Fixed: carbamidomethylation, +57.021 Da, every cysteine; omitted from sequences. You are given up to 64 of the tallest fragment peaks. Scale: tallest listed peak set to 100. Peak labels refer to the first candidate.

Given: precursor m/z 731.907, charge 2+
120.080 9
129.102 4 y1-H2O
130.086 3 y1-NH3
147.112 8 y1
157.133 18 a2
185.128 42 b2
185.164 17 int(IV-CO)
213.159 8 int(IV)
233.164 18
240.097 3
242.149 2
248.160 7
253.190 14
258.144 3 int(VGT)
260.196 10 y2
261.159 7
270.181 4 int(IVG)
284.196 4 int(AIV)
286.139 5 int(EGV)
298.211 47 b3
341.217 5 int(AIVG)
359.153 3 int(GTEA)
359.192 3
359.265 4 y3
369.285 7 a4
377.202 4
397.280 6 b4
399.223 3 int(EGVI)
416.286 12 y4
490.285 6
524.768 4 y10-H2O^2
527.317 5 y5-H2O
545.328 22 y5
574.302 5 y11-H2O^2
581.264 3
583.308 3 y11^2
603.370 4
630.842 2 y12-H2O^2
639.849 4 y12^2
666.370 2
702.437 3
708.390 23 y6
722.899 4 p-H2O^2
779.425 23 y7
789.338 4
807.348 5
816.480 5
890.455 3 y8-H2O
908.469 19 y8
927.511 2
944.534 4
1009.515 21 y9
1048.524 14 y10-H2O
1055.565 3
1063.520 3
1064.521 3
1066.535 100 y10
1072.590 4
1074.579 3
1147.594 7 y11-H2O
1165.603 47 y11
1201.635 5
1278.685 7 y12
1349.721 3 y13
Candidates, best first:
  LAIVGTEAYEGVIK [secure, 99%]
Chemical formula: C67H111N15O21
Monoisotopic mass: 1461.8079 Da
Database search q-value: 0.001
Protein: S-layer protein (slp, Q6M088)
Taxon: Methanococcus maripaludis
Termini: one end was not made by the enzyme
Order not shown by the fragments: none

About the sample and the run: Derived from Methanococcus maripaludis. Sample conditions: material: Strep-Tactin affinity-purified protein complexes. The proteins were cleaved with trypsin. MS instrument: Orbitrap Fusion Lumos.